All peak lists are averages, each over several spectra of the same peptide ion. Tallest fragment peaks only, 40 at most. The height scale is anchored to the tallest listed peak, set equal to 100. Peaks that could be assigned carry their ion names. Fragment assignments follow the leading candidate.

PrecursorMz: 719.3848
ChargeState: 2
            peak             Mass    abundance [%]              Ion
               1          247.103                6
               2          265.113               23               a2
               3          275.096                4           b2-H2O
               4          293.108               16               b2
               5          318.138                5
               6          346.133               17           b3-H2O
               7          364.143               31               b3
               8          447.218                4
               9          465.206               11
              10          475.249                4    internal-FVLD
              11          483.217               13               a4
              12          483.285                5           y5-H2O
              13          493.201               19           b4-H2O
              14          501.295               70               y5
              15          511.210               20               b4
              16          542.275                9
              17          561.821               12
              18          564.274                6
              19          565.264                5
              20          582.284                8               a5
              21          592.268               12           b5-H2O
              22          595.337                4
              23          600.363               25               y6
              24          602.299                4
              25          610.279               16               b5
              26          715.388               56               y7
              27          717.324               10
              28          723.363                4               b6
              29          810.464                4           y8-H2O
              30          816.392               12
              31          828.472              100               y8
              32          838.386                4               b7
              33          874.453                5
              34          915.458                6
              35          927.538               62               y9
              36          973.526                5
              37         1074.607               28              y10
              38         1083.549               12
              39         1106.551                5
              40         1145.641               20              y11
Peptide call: EYAFVLDVPGLSK (prob. 99%)
Mods: none | Molecular formula: C68H104N14O20 | Calculated mass: 1436.7551 Da | Share of listed intensity explained: 82% | Backbone bonds with an ion: 7 of 12

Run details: Species: Zea mays. Fragmentation by CID.